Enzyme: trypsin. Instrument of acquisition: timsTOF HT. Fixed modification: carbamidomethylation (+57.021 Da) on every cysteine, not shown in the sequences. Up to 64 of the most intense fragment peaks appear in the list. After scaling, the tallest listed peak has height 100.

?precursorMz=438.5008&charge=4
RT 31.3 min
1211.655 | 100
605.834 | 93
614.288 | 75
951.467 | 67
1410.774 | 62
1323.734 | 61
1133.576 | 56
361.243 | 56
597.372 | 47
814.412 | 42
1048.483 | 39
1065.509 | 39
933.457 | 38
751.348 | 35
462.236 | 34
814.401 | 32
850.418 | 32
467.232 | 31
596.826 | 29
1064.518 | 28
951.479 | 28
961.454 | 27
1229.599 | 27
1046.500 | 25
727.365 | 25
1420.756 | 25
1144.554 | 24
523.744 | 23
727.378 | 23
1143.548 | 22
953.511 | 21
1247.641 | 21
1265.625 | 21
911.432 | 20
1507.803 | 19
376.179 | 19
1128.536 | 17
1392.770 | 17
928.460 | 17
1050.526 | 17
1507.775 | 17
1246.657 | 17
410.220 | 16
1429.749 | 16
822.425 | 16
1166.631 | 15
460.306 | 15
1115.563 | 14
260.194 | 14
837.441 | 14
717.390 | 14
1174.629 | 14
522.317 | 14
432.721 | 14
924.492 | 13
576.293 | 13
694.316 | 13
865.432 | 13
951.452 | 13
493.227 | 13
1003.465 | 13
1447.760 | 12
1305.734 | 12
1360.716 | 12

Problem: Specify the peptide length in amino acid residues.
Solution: Number of residues: 16.

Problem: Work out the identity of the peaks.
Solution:
y2 +LK: 260.19
y3 +T: 361.24
y4 +V: 460.31
y5 +H: 597.37
y9: 953.51
y11^2+ +TR: 605.83
y12 +I: 1323.73
y13 +S: 1410.77
y11-18^2+: 596.83
y12-18: 1305.73
y13-18: 1392.77
y14-17: 1507.78

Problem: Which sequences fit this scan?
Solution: LLNSITRPGSDHVTLK, 0.99

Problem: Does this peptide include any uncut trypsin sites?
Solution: No missed cleavages.

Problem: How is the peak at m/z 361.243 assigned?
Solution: m/z 361.243 is labelled y3, which refers to the last 3 residues (TLK), charge 1+.